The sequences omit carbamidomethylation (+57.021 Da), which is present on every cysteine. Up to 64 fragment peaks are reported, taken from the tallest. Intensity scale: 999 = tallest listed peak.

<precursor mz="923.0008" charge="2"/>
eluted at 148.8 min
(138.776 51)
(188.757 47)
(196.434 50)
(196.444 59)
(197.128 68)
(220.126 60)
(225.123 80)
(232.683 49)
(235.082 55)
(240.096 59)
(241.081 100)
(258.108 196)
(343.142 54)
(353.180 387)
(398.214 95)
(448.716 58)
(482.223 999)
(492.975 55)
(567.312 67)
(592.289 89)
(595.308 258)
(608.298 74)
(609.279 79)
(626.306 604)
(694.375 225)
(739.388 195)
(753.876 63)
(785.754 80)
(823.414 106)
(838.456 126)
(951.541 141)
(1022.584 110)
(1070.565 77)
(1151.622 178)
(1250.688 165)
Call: (-17.03)-QIQELVEAIVLPMNHK (99%)
Modifications: cyclisation to pyroglutamate on the N-terminus
Error: +0.2 ppm
Matched intensity: 81%
Bonds covered: 11 of 15
Organism: Sparus aurata
Measured neutral mass: 1843.987 Da
Residues the ladder does not order: Q1-I2, P12-M13, N14-K16
Interpreted peaks: 482.223 -> b4; 626.306 -> y5; 353.180 -> b3; 595.308 -> b5; 694.375 -> b6; 258.108 -> int QE; 739.388 -> y6; 1151.622 -> y10; 1250.688 -> y11; 951.541 -> y8; 838.456 -> y7; 1022.584 -> y9; 823.414 -> b7; 398.214 -> y3; 225.123 -> b2; 609.279 -> y5-NH3; 197.128 -> a2; 567.312 -> y10-H2O++; 240.096 -> int QE-H2O; 343.142 -> int PMN

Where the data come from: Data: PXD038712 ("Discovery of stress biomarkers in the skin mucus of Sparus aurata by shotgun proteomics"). The biological material was derived from Sparus aurata. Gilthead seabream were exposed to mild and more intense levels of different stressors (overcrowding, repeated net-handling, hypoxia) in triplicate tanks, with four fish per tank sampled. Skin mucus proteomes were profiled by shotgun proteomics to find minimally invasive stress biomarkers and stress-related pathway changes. Conditions of this sample: material: skin mucus; treatment: hypoxia. enzyme=trypsin. The peptides were measured on Q Exactive.